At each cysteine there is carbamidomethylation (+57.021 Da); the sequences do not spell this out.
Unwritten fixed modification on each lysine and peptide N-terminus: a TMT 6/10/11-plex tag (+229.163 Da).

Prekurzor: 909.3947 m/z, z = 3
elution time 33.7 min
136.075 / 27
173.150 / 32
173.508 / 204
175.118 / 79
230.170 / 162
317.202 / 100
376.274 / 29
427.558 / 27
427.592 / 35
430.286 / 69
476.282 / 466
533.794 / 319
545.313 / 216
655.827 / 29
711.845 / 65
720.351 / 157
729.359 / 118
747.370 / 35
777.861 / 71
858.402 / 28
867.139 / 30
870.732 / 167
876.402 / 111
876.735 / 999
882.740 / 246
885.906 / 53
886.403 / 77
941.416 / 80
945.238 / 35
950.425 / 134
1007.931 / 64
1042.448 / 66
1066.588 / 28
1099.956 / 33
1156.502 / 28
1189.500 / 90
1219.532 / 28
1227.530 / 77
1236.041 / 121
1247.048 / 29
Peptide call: SLDSDES[Phospho]EDEEDDYQQKR
Conf.: medium, 75%
Competing matches: SLDS[Phospho]DESEDEEDDYQQKR [very low, 20%]
Measured neutral mass: 2725.162 Da
Fragment ions (first sequence):
136.075 → immonium Y
175.118 → y1
230.170 → tag ion
317.202 → b1
430.286 → b2
476.282 → y5^2
533.794 → y6^2
545.313 → b3
655.827 → y8^2
711.845 → y9-NH3^2
720.351 → y9^2
729.359 → b5-H2O
747.370 → b5
777.861 → y10^2
858.402 → b6-H2O
876.402 → b6
876.735 → parent-H3PO4^3
941.416 → y13-H3PO4^2
1042.448 → y15-H3PO4^2
1066.588 → y6
1099.956 → y16-H3PO4^2
1156.502 → y17-H3PO4^2
1189.500 → b9-H3PO4
1227.530 → b17-H3PO4^2

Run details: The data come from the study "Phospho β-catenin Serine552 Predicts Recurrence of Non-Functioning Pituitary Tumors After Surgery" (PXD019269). Sampled organism(s): Homo sapiens. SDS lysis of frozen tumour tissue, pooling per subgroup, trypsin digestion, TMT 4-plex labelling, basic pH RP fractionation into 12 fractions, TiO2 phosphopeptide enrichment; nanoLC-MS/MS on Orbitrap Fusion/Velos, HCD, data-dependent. The sample: material: pituitary tumour tissue; clinical group: non-functioning pituitary tumour; extract: TiO2 phosphopeptide enrichment; tmt channels: non-invasive/non-recurrent (126), invasive (127, 129), recurrent (130); fraction: bRPLC fraction 1. Enzymatic digestion was performed using trypsin. Fragmentation | HCD.